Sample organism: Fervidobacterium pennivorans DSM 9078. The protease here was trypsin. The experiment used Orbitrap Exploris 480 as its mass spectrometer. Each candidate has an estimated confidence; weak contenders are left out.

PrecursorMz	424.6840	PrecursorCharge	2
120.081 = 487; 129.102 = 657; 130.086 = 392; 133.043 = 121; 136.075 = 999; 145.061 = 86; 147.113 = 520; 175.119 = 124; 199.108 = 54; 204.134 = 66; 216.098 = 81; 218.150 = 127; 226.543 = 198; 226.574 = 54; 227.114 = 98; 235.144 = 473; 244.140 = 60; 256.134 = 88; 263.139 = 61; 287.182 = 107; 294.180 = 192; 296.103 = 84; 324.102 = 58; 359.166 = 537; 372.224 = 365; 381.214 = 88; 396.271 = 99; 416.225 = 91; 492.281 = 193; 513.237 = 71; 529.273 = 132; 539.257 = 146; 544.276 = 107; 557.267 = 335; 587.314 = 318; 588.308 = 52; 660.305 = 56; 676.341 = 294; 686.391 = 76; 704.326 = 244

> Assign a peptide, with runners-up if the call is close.
* GSC[Carbamidomethyl]YYAK | confident, 98%

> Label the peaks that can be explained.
[(136.08, "Y immonium"), (129.10, "y1-H2O"), (147.11, "y1"), (130.09, "y1-NH3"), (218.15, "y2"), (133.04, "C(cam) immonium"), (544.28, "y4"), (381.21, "y3"), (145.06, "b2")]